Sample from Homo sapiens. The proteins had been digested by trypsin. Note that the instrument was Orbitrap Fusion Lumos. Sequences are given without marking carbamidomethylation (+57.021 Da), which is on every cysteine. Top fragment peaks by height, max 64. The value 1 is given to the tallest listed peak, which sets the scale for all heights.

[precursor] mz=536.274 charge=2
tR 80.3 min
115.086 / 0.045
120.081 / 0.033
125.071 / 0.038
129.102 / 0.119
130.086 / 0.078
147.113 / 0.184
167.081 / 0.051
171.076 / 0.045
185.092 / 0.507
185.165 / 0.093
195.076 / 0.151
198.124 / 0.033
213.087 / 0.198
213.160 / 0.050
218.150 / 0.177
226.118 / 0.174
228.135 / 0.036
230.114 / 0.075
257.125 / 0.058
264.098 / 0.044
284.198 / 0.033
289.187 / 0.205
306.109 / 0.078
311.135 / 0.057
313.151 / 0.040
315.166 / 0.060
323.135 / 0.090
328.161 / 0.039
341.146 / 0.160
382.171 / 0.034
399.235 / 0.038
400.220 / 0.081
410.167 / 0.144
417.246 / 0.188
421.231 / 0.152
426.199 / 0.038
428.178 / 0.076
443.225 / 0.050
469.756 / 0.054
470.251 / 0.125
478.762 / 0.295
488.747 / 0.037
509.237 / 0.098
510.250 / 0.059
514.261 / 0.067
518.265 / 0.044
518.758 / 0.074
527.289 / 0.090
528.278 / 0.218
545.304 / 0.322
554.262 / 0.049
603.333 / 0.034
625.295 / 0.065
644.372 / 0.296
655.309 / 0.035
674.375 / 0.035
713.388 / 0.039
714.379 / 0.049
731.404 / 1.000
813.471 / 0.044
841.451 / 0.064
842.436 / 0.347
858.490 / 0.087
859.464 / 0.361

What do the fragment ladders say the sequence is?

A precursor at m/z 536.274 with charge 2+ means a neutral mass of 1070.533 Da.

Take water plus a proton (19.018) as the start and read the y series from the C-terminus:
y1 147.113: +128.095 = K
y2 218.150: +71.037 = A
y3 289.187: +71.037 = A
y4 417.246: +128.059 = Q
y5 545.304: +128.058 = Q
y6 644.372: +99.068 = V
y7 731.404: +87.032 = S
y8 859.464: +128.060 = Q
Intact peptide (MH+) less the final y ion: 212.08 = possibly D + P (order not shown)

b series, N-terminal residue first, counted from a proton (1.007):
b2 213.087: +212.080 = possibly D + P (order not shown)
b3 341.146: +128.059 = Q
b4 428.178: +87.032 = S
b6 655.309: +227.131 = possibly A + R, or L/I + N, or Q + V (order not shown)

The steps fix [gap 212.080]QSVQQAAK, where a mass stands for residues that they leave open.

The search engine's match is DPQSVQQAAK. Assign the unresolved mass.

212.080 = DP (calculated 212.080)
Total: 1070.536 Da calculated, 1070.533 Da from the precursor.

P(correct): 0.99
Annotation: 731.40 [y7] | 185.09 [a2] | 859.46 [y8] | 842.44 [y8-NH3] | 545.30 [y5] | 644.37 [y6] | 478.76 [y9 2+] | 528.28 [y5-NH3] | 289.19 [y3] | 213.09 [b2] | 417.25 [y4] | 147.11 [y1] | 218.15 [y2] | 226.12 [internal-PQ] | 341.15 [b3] | 421.23 [y8-H2O 2+] | 195.08 [b2-H2O] | 410.17 [b4-H2O] | 470.25 [y9-NH3 2+] | 129.10 [y1-H2O] | 509.24 [b5-H2O] | 323.14 [b3-H2O] | 400.22 [y4-NH3] | 130.09 [y1-NH3] | 428.18 [b4] | 841.45 [y8-H2O] | 315.17 [internal-QSV] | 257.13 [internal-QQ] | 469.76 [y9-H2O 2+] | 443.23 [internal-QSVQ] | 714.38 [y7-NH3] | 313.15 [a3] | 328.16 [internal-QQA] | 713.39 [y7-H2O] | 399.24 [y4-H2O] | 228.14 [internal-VQ] | 655.31 [b6] | 198.12 [internal-PQ-CO]